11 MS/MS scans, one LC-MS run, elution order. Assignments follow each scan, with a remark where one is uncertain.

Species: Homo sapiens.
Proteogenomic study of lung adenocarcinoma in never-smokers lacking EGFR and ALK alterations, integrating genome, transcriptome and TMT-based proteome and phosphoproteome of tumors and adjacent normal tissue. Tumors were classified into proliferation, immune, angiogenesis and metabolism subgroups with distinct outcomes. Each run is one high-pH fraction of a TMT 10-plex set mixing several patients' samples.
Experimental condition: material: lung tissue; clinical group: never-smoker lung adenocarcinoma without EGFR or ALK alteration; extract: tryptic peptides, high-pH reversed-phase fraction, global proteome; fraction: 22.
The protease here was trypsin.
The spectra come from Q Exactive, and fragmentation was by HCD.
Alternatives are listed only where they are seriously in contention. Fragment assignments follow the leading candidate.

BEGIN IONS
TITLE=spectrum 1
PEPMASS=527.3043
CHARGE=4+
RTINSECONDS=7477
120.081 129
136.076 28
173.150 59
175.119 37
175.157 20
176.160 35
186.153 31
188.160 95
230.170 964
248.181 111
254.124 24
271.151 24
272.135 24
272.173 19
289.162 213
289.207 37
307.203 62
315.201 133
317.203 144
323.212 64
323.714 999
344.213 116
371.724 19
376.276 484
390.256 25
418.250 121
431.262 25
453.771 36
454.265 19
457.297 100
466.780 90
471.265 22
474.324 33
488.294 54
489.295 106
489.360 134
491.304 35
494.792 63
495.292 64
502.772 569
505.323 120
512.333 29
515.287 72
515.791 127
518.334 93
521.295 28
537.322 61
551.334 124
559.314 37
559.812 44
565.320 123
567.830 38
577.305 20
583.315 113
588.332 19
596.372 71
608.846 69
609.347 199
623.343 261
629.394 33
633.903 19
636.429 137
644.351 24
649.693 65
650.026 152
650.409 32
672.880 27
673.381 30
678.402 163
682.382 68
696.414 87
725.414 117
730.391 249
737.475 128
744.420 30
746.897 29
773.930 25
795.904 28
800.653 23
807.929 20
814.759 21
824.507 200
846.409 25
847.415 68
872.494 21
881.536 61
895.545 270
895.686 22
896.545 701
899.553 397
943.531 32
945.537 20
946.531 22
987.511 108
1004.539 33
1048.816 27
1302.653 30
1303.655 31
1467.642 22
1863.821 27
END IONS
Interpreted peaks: 376.28 y_1, 323.71 y_3++, 494.79 y_6++, 551.33 y_7++, 608.85 y_8++, 682.38 y_9++, 746.90 y_10++, 344.21 b_1, 457.30 b_2, 307.20 b_3++, 371.72 b_4++, 1004.54 b_6, 502.77 b_6++, 559.31 b_7++, 623.34 b_8++, 672.88 b_9++, 730.39 b_10++, 629.39 y_3-NH3, 315.20 y_3-NH3++, 744.42 y_4-NH3, 673.38 y_9-H2O++, 596.37 b_3-NH3, 725.41 b_4-NH3, 987.51 b_6-NH3, 120.08 Imm-F, 230.17 tag ion, 495.29 y_6++ 13C, 559.81 b_7++ 13C, 609.35 y_8++ 13C
Proposed peptides:
- [+229.1629]-NLREFDLQVDNRK[+229.1629] with an M+1 precursor (almost certain)
Matched intensity: 49%
Bond coverage: 11 of 12
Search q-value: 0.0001

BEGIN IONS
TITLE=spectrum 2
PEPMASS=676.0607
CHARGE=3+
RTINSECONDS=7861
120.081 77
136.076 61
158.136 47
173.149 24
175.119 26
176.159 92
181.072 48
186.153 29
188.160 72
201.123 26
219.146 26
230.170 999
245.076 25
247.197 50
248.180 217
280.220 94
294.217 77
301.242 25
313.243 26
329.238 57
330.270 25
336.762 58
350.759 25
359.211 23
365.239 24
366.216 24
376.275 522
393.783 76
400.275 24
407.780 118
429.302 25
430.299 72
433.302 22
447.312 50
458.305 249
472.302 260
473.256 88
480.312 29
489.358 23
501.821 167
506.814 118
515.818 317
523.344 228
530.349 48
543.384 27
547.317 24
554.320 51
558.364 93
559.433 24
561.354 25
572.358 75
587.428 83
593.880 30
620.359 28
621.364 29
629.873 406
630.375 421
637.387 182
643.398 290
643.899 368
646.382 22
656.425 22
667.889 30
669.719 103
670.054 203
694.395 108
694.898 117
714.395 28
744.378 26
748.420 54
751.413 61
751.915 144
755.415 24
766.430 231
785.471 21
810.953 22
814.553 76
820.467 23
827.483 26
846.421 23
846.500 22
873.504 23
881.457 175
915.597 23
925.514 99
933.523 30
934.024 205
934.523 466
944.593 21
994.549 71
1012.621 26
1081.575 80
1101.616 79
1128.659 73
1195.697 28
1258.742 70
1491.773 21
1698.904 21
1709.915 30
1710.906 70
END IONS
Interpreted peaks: 376.28 y_1, 523.34 y_2, 637.39 y_3, 766.43 y_4, 881.46 y_5, 994.55 y_6, 1081.58 y_7, 587.43 b_1, 294.22 b_1++, 350.76 b_2++, 814.55 b_3, 407.78 b_3++, 472.30 b_4++, 515.82 b_5++, 572.36 b_6++, 1258.74 b_7, 629.87 b_7++, 694.40 b_8++, 751.41 b_9++, 620.36 y_3-NH3, 748.42 y_4-H2O, 1012.62 b_5-H2O, 506.81 b_5-H2O++, 621.36 b_7-NH3++, 559.43 a_1, 669.72 p-NH3+++, 120.08 Imm-F, 230.17 tag ion, 630.38 b_7++ 13C, 670.05 p-NH3+++ 13C, 694.90 b_8++ 13C, 751.92 b_9++ 13C
Proposed peptides:
- [+229.1629]-K[+229.1629]LNESLDENFK[+229.1629] with an M+2 precursor (almost certain)
Matched intensity: 56%
Bond coverage: 10 of 10
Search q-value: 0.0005

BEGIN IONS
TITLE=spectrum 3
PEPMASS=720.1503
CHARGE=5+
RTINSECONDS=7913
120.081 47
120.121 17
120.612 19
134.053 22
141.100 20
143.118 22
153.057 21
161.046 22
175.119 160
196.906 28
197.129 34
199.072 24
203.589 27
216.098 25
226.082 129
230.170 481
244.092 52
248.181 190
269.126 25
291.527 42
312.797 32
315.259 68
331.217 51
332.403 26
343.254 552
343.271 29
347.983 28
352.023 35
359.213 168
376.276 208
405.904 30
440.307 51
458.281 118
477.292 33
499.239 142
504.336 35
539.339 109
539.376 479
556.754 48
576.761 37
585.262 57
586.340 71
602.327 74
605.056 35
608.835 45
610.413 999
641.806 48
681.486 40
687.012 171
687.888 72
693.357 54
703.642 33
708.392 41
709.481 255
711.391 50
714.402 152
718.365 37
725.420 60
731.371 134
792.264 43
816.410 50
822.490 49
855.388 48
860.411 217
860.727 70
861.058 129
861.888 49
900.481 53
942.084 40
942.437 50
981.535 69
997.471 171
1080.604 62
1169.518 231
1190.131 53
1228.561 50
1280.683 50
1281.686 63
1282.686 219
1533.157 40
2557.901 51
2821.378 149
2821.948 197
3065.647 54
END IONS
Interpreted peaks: 175.12 y_1, 602.33 y_5, 731.37 y_6, 860.41 y_7, 997.47 y_8, 499.24 y_8++, 556.75 y_9++, 1169.52 y_10, 585.26 y_10++, 641.81 y_11++, 343.25 b_1, 440.31 b_2, 539.38 b_3, 610.41 b_4, 709.48 b_5, 315.26 a_1, 681.49 a_5, 197.13 internal PV, 216.10 internal NE-CO, 226.08 internal NE-H2O, 244.09 internal NE, 230.17 tag ion
Proposed peptides:
- [+229.1629]-LPVAVNEQTGNGERDEM[+15.9949]DLLGDHEENLAER with an M+1 precursor (more likely than not)
- [+229.1629]-LPVAVNEQTGN[+0.9840]GERDEM[+15.9949]DLLGDHEENLAER (less likely)

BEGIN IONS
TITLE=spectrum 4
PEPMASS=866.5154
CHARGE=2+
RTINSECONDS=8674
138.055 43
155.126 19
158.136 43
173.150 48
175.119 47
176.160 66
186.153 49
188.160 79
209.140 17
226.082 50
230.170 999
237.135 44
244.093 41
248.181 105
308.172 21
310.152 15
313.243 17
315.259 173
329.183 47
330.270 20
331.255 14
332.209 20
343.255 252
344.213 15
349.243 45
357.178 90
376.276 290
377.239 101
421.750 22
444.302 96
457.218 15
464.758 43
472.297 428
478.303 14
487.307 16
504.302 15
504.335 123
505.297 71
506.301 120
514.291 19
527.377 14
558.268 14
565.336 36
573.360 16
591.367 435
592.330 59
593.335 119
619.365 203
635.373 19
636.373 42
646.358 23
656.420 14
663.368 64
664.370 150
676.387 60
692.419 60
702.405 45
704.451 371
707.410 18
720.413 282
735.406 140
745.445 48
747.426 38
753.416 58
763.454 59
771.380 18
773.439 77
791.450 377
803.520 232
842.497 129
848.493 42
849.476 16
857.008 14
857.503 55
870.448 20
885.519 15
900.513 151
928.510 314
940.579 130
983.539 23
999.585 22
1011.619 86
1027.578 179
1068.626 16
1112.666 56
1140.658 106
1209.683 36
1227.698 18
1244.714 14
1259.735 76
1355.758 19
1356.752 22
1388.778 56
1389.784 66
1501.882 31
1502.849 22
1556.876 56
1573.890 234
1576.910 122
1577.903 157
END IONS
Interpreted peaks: 376.28 y_1, 504.34 y_2, 591.37 y_3, 704.45 y_4, 803.52 y_5, 940.58 y_6, 1011.62 y_7, 1112.67 y_8, 1259.74 y_9, 1388.78 y_10, 343.26 b_1, 472.30 b_2, 619.37 b_3, 720.41 b_4, 791.45 b_5, 928.51 b_6, 464.76 b_6++, 1027.58 b_7, 514.29 b_7++, 1140.66 b_8, 1227.70 b_9, 1355.76 b_10, 487.31 y_2-NH3, 573.36 y_3-H2O, 702.41 b_4-H2O, 773.44 b_5-H2O, 1209.68 b_9-H2O, 315.26 a_1, 444.30 a_2, 692.42 a_4, 763.45 a_5, 900.51 a_6, 999.59 a_7, 857.01 p-H2O++, 857.50 p-NH3++, 209.14 internal HV-CO, 237.14 internal HV, 308.17 internal AHV, 310.15 internal TAH, 329.18 internal LSQ, 457.22 internal FTAH, 230.17 tag ion, 1356.75 b_10 13C, 1389.78 y_10 13C
Proposed peptides:
- [+229.1629]-LEFTAHVLSQK[+229.1629] with an M+1 precursor (almost certain)
Matched intensity: 67%
Bond coverage: 10 of 10
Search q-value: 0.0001

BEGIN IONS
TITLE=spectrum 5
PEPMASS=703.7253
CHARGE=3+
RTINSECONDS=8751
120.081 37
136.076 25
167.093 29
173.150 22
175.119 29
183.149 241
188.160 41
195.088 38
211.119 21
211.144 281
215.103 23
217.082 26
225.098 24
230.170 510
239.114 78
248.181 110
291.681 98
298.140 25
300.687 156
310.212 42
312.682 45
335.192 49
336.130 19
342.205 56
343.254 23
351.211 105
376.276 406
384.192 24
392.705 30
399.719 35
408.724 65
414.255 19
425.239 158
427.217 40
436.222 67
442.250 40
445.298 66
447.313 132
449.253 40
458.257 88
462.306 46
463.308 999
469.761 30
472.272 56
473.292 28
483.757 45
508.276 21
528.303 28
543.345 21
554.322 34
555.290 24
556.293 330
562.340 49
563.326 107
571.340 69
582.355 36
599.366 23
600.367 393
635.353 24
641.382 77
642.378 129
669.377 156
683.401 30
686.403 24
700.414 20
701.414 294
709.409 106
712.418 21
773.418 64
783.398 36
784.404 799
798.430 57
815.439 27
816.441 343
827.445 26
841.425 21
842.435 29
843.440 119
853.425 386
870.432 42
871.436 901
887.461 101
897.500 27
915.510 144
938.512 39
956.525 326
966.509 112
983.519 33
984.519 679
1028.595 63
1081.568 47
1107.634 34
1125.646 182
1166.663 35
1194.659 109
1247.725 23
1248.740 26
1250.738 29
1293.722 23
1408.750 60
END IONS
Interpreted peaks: 376.28 y_1, 463.31 y_2, 600.37 y_3, 300.69 y_3++, 701.41 y_4, 351.21 y_4++, 816.44 y_5, 408.72 y_5++, 915.51 y_6, 458.26 y_6++, 1028.60 y_7, 1125.65 y_8, 563.33 y_8++, 442.25 b_2, 556.29 b_3, 669.38 b_4, 784.40 b_5, 871.44 b_6, 984.52 b_7, 1081.57 b_8, 1194.66 b_9, 1293.72 b_10, 1408.75 b_11, 445.30 y_2-H2O, 582.36 y_3-H2O, 291.68 y_3-H2O++, 683.40 y_4-H2O, 342.21 y_4-H2O++, 798.43 y_5-H2O, 399.72 y_5-H2O++, 897.50 y_6-H2O, 449.25 y_6-H2O++, 1107.63 y_8-H2O, 554.32 y_8-H2O++, 853.43 b_6-H2O, 966.51 b_7-H2O, 414.26 a_2, 528.30 a_3, 641.38 a_4, 843.44 a_6, 956.53 a_7, 1166.66 a_9, 183.15 internal LP-CO, 211.12 internal TH-CO, 211.14 internal LP, 215.10 internal VD, 217.08 internal DT, 225.10 internal HS, 239.11 internal TH, 310.21 internal PLV, 425.24 internal PLVD, 230.17 tag ion
Proposed peptides:
- [+229.1629]-E[-18.0106]TNLDSLPLVDTHSK[+229.1629] (more likely than not)
- [+229.1629]-ET[-18.0106]NLDSLPLVDTHSK[+229.1629] (less likely)

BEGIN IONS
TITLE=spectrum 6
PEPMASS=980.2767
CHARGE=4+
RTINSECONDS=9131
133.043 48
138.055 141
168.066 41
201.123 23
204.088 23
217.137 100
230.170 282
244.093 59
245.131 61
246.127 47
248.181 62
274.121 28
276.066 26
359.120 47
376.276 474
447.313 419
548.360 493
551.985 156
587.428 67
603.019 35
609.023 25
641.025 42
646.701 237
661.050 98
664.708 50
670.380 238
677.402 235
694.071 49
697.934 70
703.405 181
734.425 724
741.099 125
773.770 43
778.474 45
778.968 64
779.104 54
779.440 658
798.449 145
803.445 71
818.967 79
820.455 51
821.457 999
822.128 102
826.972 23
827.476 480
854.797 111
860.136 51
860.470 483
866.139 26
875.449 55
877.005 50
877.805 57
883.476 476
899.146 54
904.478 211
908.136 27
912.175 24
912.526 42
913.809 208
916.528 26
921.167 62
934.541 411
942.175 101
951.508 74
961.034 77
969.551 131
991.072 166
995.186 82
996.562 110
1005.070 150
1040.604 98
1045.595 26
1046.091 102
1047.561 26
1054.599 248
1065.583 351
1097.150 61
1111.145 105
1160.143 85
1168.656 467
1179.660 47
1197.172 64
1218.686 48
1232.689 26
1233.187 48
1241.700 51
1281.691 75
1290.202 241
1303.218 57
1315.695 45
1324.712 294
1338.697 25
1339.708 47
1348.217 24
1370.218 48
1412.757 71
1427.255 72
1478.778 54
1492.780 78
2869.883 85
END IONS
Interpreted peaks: 376.28 y_1, 447.31 y_2, 548.36 y_3, 677.40 y_4, 734.43 y_5, 821.46 y_6, 934.54 y_7, 1065.58 y_8, 1338.70 y_10, 587.43 b_1, 697.93 b_8++, 827.48 b_11++, 551.99 b_11+++, 877.01 b_12++, 912.53 b_13++, 969.55 b_14++, 646.70 b_14+++, 1005.07 b_15++, 670.38 b_15+++, 1054.60 b_16++, 703.41 b_16+++, 1111.15 b_17++, 741.10 b_17+++, 1168.66 b_18++, 779.44 b_18+++, 1197.17 b_19++, 798.45 b_19+++, 1232.69 b_20++, 822.13 b_20+++, 1290.20 b_21++, 860.47 b_21+++, 1370.22 b_22++, 913.81 b_22+++, 951.51 b_23+++, 995.19 b_24+++, 803.45 y_6-H2O, 916.53 y_7-H2O, 818.97 b_11-NH3++, 961.03 b_14-NH3++, 996.56 b_15-NH3++, 1045.60 b_16-H2O++, 1046.09 b_16-NH3++, 1160.14 b_18-NH3++, 1281.69 b_21-NH3++, 201.12 internal LS, 217.14 internal IM-CO, 244.09 internal DGA, 245.13 internal IM, 246.13 internal C[+57.0215]I-CO, 274.12 internal C[+57.0215]I, 276.07 internal DC[+57.0215], 359.12 internal DGAD, 133.04 Imm-C(cam), 230.17 tag ion, 1233.19 b_20++ 13C, 1339.71 y_10 13C
Proposed peptides:
- [+229.1629]-K[+229.1629]PRPTRAEGSDVANAVLDGADC[+57.0215]IMLSGETAK[+229.1629] with an M+1 precursor (almost certain)
Matched intensity: 76%
Bond coverage: 22 of 30
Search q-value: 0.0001

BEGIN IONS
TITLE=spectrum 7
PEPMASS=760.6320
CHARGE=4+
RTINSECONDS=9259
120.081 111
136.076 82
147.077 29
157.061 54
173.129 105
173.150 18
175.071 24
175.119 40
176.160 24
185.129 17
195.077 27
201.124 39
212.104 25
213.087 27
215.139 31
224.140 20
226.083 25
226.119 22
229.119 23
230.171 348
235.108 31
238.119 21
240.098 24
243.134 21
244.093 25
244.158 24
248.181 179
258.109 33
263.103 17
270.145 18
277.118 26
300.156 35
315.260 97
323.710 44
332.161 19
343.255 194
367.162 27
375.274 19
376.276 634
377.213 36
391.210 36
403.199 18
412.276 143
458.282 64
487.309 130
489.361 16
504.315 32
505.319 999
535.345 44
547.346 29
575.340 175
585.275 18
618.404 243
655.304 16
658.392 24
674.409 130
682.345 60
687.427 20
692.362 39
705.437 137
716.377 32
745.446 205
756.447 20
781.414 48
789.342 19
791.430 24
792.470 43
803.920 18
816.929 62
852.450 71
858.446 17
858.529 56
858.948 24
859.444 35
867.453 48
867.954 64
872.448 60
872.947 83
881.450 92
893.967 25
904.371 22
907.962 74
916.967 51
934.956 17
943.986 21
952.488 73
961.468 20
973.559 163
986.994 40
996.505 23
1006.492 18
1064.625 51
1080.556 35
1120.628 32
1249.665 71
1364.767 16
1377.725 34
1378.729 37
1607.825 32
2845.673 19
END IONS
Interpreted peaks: 376.28 y_1, 505.32 y_2, 618.40 y_3, 705.44 y_4, 792.47 y_5, 343.26 b_1, 487.31 y_2-H2O, 244.16 y_2-H2O++, 687.43 y_4-H2O, 315.26 a_1, 300.16 internal ALD, 120.08 Imm-F, 136.08 Imm-Y, 230.17 tag ion
Proposed peptides:
- [+229.1629]-LC[+57.0215]YVALDFEQEMAMAASSSSLEK[+229.1629] with an M+1 precursor (more likely than not)

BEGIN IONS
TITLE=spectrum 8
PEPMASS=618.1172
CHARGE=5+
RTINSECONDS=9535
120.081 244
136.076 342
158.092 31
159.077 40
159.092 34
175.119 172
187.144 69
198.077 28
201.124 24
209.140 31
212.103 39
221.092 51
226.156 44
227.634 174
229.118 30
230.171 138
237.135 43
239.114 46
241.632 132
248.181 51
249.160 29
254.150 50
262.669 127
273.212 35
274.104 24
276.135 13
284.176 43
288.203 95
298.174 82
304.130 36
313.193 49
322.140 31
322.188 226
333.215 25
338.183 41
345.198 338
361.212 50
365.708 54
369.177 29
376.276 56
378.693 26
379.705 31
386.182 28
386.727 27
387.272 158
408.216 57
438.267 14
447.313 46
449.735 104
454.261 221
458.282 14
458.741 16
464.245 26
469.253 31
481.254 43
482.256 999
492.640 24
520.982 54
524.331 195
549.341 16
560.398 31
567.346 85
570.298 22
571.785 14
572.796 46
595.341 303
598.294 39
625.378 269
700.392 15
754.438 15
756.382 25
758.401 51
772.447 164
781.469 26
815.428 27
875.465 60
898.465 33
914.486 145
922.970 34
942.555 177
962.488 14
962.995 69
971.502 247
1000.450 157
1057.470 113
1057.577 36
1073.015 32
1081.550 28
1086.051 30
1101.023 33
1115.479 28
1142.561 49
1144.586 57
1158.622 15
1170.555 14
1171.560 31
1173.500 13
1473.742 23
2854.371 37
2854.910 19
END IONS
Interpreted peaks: 175.12 y_1, 288.20 y_2, 387.27 y_3, 524.33 y_4, 262.67 y_4++, 625.38 y_5, 313.19 y_5++, 772.45 y_6, 386.73 y_6++, 942.56 y_8, 1057.58 y_9, 1158.62 y_10, 1473.74 y_12, 922.97 y_15++, 971.50 y_16++, 345.20 b_1, 482.26 b_2, 241.63 b_2++, 595.34 b_3, 298.17 b_3++, 758.40 b_4, 379.71 b_4++, 815.43 b_5, 408.22 b_5++, 458.74 b_6++, 1144.59 b_8, 572.80 b_8++, 1101.02 b_17++, 158.09 y_1-NH3, 754.44 y_6-H2O, 962.49 y_16-H2O++, 963.00 y_16-NH3++, 464.25 b_2-H2O, 898.47 b_6-H2O, 449.74 b_6-H2O++, 454.26 a_2, 567.35 a_3, 159.08 internal GT, 201.12 internal LD-CO, 209.14 internal HV-CO, 212.10 internal PN, 221.09 internal YG, 229.12 internal LD, 237.14 internal HV, 239.11 internal TH, 274.10 internal TDG, 304.13 internal YGT-H2O, 322.14 internal YGT, 338.18 internal THV, 386.18 internal FTH, 469.25 internal PNTR, 598.29 internal PNTRE, 120.08 Imm-F, 136.08 Imm-Y, 159.09 Imm-W, 230.17 tag ion
Proposed peptides:
- [+229.1629]-DHLYGTLDPNTREWTDGLFTHVLR with an M+1 precursor (highly likely)
Matched intensity: 74%
Bond coverage: 19 of 23
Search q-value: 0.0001

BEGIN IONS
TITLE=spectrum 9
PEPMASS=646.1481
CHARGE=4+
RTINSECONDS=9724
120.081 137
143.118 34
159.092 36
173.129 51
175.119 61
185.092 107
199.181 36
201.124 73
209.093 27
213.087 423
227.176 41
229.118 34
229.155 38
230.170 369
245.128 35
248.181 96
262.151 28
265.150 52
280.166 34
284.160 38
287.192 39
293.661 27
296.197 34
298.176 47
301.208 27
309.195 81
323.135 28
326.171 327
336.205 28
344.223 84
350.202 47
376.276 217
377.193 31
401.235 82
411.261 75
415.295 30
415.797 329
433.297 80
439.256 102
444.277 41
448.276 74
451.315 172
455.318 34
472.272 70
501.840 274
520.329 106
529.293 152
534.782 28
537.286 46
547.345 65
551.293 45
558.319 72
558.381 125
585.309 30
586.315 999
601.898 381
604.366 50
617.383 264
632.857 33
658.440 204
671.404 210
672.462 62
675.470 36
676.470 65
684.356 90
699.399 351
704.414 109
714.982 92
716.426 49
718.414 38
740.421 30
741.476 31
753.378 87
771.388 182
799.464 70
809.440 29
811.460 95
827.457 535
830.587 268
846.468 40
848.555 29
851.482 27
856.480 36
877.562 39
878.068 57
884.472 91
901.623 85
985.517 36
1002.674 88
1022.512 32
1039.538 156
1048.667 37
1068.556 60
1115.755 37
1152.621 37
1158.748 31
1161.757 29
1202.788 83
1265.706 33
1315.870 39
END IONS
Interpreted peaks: 376.28 y_1, 830.59 y_3, 415.80 y_3++, 901.62 y_4, 451.32 y_4++, 1002.67 y_5, 501.84 y_5++, 1115.76 y_6, 558.38 y_6++, 1202.79 y_7, 601.90 y_7++, 1315.87 y_8, 658.44 y_8++, 714.98 y_9++, 877.56 y_12++, 287.19 b_1, 401.24 b_2, 472.27 b_3, 529.29 b_4, 586.32 b_5, 699.40 b_6, 827.46 b_7, 1039.54 b_9, 1152.62 b_10, 1265.71 b_11, 809.44 b_7-H2O, 1022.51 b_9-NH3, 444.28 a_3, 558.32 a_5, 671.40 a_6, 799.46 a_7, 173.13 internal IS-CO, 185.09 internal PD-CO, 199.18 internal LL-CO, 201.12 internal IS, 213.09 internal PD, 227.18 internal LL, 229.12 internal DL, 326.17 internal PDL, 439.26 internal PDLL, 455.32 internal PK[+229.1629], 230.17 tag ion, 878.07 y_12++ 13C
Proposed peptides:
- [+229.1629]-GNAGGIQPDLLISLTAPK[+229.1629]K[+229.1629] with an M+1 precursor (almost certain)
Matched intensity: 68%
Bond coverage: 16 of 18
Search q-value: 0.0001

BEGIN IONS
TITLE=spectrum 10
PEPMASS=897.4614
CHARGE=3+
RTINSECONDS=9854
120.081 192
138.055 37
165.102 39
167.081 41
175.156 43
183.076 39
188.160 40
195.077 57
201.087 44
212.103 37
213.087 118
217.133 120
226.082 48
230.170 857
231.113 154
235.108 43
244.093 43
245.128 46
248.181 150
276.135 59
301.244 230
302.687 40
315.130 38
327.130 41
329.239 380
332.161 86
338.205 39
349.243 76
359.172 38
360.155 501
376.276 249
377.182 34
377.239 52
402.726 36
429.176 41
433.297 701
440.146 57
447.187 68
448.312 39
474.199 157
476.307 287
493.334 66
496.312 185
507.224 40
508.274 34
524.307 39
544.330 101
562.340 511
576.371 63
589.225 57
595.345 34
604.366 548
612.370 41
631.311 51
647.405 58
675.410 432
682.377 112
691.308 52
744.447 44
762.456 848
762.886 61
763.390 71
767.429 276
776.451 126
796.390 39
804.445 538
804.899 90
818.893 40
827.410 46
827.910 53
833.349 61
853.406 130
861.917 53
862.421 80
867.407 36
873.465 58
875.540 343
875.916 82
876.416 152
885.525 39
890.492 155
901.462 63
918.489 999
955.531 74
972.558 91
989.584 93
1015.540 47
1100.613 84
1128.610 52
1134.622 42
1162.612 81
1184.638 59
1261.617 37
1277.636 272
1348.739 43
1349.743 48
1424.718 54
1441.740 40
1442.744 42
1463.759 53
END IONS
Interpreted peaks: 376.28 y_1, 433.30 y_2, 562.34 y_3, 762.46 y_5, 875.54 y_6, 989.58 y_7, 329.24 b_1, 476.31 b_2, 604.37 b_3, 804.45 b_5, 918.49 b_6, 1015.54 b_7, 1162.61 b_8, 1277.64 b_9, 1424.72 b_10, 544.33 y_3-H2O, 744.45 y_5-H2O, 972.56 y_7-NH3, 1100.61 y_8-H2O, 1348.74 y_10-CH4SO, 1463.76 y_11-CH4SO, 901.46 b_6-NH3, 301.24 a_1, 448.31 a_2, 576.37 a_3, 776.45 a_5, 890.49 a_6, 1134.62 a_8, 183.08 internal AE-H2O, 201.09 internal AE, 212.10 internal NP, 217.13 internal PF-CO, 226.08 internal EN-H2O, 244.09 internal EN, 245.13 internal PF, 276.14 internal FQ, 315.13 internal AEN, 359.17 internal NPF, 360.16 internal PFD, 474.20 internal NPFD, 507.22 internal PFDF, 120.08 Imm-F, 230.17 tag ion, 1349.74 y_10-CH4SO 13C
Proposed peptides:
- [+229.1629]-VFQAENPFDFM[+15.9949]ENISLEGK[+229.1629] with an M+1 precursor (almost certain)
Matched intensity: 69%
Bond coverage: 15 of 18
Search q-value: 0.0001

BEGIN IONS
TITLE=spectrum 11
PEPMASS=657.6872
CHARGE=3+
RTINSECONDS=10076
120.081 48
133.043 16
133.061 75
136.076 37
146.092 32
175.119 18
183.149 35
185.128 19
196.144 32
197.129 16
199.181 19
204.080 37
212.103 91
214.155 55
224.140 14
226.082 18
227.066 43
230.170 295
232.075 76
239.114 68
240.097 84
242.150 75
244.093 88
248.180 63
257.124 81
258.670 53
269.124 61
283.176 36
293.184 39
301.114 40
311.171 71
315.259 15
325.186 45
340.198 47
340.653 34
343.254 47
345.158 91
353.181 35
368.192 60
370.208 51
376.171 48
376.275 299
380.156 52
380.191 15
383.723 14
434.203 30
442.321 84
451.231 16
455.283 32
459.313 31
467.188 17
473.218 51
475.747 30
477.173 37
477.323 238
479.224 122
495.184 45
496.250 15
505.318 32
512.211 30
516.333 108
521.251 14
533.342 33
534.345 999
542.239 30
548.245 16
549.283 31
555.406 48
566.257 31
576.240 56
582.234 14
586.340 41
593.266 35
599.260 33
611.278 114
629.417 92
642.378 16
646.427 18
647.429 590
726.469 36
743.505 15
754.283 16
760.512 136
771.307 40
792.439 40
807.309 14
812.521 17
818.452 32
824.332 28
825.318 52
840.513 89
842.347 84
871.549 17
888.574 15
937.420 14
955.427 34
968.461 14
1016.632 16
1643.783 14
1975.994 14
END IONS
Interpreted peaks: 376.28 y_1, 477.32 y_2, 534.35 y_3, 647.43 y_4, 760.51 y_5, 888.57 y_6, 1016.63 y_7, 244.09 b_2, 301.11 b_3, 512.21 b_5, 611.28 b_6, 771.31 b_7, 842.35 b_8, 955.43 b_9, 459.31 y_2-H2O, 516.33 y_3-H2O, 258.67 y_3-H2O++, 629.42 y_4-H2O, 871.55 y_6-NH3, 226.08 b_2-H2O, 227.07 b_2-NH3, 380.16 b_4-H2O, 495.18 b_5-NH3, 593.27 b_6-H2O, 754.28 b_7-NH3, 824.33 b_8-H2O, 825.32 b_8-NH3, 937.42 b_9-H2O, 185.13 internal AL, 204.08 internal C[+57.0215]A-CO, 212.10 internal PN, 214.16 internal LQ-CO, 232.08 internal C[+57.0215]A, 242.15 internal LQ, 257.12 internal QQ, 269.12 internal GPN, 311.17 internal PNV, 345.16 internal C[+57.0215]AL, 368.19 internal GPNV, 370.21 internal LQQ, 473.22 internal C[+57.0215]ALQ, 542.24 internal PNVC[+57.0215]A, 133.04 Imm-C(cam), 230.17 tag ion
Proposed peptides:
- DQGPNVC[+57.0215]ALQQILGTK[+229.1629] (almost certain)
Precursor error: -3.1 ppm
Matched intensity: 70%
Bond coverage: 13 of 15
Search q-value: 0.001